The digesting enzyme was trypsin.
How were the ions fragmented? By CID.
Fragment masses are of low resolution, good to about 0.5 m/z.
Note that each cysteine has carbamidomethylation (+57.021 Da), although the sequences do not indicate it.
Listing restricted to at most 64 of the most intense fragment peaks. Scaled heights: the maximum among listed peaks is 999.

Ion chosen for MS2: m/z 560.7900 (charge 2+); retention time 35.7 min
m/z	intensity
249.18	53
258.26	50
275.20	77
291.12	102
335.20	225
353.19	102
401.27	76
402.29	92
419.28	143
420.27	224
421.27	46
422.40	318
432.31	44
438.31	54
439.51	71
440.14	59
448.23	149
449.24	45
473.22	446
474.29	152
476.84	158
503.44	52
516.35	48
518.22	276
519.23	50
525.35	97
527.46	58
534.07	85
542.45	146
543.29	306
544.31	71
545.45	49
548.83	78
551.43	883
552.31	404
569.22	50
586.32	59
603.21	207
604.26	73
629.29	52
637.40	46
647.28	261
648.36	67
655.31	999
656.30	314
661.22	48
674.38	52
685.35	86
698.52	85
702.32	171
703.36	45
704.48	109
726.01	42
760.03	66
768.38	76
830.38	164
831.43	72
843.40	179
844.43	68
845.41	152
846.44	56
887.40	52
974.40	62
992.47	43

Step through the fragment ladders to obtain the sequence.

For precursor m/z 560.7900 and charge 2+: neutral mass 1119.565 Da.

With water plus a proton (19.018) as the starting point, the y ladder from the C-terminus reads:
y 291.12: +272.10 = a stretch that the mass alone does not identify
y 419.28: +128.16 = K/Q
y 518.22: +98.94 = V
y 655.31: +137.09 = H
y 768.38: +113.07 = L/I
Step from the last y ion to MH+: 352.19 = a stretch that the mass alone does not identify

b-ion series, N-terminus onward, starting at 1.007 (a proton):
b 353.19: +352.18 = a stretch that the mass alone does not identify
b 603.21: +250.02 = a gap that could be H + L/I, or S + Y
b 702.32: +99.11 = V
b 830.38: +128.06 = K/Q
b 887.40: +57.02 = G
b 974.40: +87.00 = S
Delta (MH+ - H2O - last b): 128.16 = K/Q

Sequence with mass gaps: <352.18>LHV(K/Q)GS(K/Q). Read L as L or I.

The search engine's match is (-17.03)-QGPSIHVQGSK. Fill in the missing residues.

352.18 = (-17.03)-QGPS (calculated 352.138)
The whole peptide comes to 1119.567 Da, against 1119.565 measured.

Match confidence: 0.99
Peak assignments: {"b_3-17": 249.18, "y_3": 291.12, "b_4-18": 335.20, "b_4": 353.19, "y_4-18": 401.27, "y_4": 419.28, "b_5-18": 448.23, "y_9^2+": 476.84, "y_5": 518.22, "y_5 iso1": 519.23, "parent-18^2+": 551.43, "b_6-17": 586.32, "b_6": 603.21, "b_6 iso1": 604.26, "y_6-18": 637.40, "y_6": 655.31, "y_6 iso1": 656.30, "b_7-17": 685.35, "b_7": 702.32, "b_7 iso1": 703.36, "y_7": 768.38, "b_8": 830.38, "b_8 iso1": 831.43, "b_9": 887.40, "b_10": 974.40, "y_10-17": 992.47}